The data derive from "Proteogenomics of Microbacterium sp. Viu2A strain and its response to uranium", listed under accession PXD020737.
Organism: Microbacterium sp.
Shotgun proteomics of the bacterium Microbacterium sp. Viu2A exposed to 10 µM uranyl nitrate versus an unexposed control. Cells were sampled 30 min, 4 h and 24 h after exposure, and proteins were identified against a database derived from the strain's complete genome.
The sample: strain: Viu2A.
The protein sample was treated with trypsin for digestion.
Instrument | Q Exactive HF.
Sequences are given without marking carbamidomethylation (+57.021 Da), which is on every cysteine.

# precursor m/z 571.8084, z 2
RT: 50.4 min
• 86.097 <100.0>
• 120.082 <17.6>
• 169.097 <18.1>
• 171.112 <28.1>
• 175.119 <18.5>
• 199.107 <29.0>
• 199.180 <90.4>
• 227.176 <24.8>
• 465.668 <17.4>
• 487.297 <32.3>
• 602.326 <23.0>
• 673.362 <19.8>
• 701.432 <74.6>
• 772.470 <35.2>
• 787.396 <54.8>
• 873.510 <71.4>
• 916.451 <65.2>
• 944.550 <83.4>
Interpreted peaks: 175.119 = y1; 487.297 = y5; 602.326 = y6; 673.362 = y7; 916.451 = y9; 227.176 = b2; 199.180 = a2; 171.112 = int. GL; 86.097 = L/I immonium
Sequences that fit:
#1 LLENADAAGLR - fairly confident
Molecular formula: C48H83N15O17 | Calculated monoisotopic mass: 1141.6091 Da | Intensity explained: 50% | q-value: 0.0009 | From protein: Oxidoreductase (MLI01_06470, A0A4Y4B4Y4) | Residues: 111-121 | Measured neutral mass: 1141.602 Da
Probably co-isolated: TPATAATILQR (2+, m/z 571.83): 199.107 = b2; 701.432 = y6; 772.470 = y7; 873.510 = y8; 944.550 = y9